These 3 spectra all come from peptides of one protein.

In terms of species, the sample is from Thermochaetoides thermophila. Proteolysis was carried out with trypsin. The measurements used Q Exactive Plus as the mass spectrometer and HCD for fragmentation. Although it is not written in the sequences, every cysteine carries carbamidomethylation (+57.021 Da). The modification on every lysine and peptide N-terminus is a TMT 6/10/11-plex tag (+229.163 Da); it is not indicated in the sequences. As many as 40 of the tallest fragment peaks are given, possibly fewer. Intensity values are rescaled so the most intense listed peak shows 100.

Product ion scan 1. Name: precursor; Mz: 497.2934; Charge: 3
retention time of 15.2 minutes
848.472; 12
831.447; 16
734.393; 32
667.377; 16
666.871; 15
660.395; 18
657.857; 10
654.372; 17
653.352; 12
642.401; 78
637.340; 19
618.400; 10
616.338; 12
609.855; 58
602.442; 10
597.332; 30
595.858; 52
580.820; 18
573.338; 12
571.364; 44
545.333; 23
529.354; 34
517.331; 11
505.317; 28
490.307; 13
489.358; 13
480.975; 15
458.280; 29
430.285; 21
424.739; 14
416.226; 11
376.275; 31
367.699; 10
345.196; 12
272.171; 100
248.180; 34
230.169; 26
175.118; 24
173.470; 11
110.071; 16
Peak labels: y1 (175.12), y2 (272.17), y5 (654.37), y7 (848.47), y7^2+ (424.74), y10^2+ (573.34), b1 (345.20), b2 (458.28), b3 (571.36), b4 (642.40), b8^2+ (545.33), b9^2+ (609.86), y5-17 (637.34), y6-17 (734.39), y6-17^2+ (367.70), y7-17 (831.45), y7-17^2+ (416.23), a2 (430.29), whole tag (230.17)
Peptide call: DLLAPPPREPR (prob. 99%)

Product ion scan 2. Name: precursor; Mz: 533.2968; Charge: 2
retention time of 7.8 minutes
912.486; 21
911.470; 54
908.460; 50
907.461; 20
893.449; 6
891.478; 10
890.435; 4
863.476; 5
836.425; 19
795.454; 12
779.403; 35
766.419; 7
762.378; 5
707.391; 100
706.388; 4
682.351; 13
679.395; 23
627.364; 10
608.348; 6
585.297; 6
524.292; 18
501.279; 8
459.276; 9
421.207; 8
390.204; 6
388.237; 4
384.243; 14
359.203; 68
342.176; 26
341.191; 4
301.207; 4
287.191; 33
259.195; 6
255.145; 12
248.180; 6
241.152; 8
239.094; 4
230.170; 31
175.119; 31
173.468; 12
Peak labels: y1 (175.12), y3 (359.20), y5 (585.30), y6 (682.35), y7 (779.40), y7^2+ (390.20), b1 (287.19), b2 (384.24), b5 (707.39), b7 (891.48), y3-18 (341.19), y3-17 (342.18), y7-17 (762.38), a1 (259.20), a5 (679.40), a7 (863.48), prec-18^2+ (524.29), PPPE internal (421.21), whole tag (230.17)
Peptide call: GPPPEPSR (prob. 99%)
Likely interfering peptide: ASAPAPAPR/2 at m/z 533.81, with b2 (388.24), b3 (459.28), y6 (608.35), b5 (627.36), y8 (766.42), b7 (795.45)

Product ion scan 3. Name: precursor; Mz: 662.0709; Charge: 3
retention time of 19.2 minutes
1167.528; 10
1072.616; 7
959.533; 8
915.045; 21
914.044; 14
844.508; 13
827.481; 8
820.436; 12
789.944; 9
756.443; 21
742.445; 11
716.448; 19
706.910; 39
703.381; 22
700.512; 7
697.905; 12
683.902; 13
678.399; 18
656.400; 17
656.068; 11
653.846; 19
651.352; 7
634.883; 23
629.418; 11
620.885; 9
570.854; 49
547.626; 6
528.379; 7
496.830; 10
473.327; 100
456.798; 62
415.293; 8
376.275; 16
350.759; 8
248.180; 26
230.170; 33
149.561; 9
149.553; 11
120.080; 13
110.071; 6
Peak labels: y1 (376.28), y2 (473.33), y4 (629.42), y5 (716.45), y6 (844.51), y7 (959.53), y8 (1072.62), b2 (700.51), b2^2+ (350.76), b4^2+ (456.80), b6^2+ (570.85), b7^2+ (634.88), b8^2+ (678.40), b9^2+ (706.91), b10^2+ (756.44), y6-17 (827.48), b9-18^2+ (697.91), prec-18^3+ (656.07), prec-17^3+ (656.40), whole tag (230.17)
Peptide call: KLPDIDQSGVPK (prob. 99%)

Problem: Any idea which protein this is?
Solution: THO complex subunit 2 (CTHT_0037990, G0S891, Chaetomium thermophilum).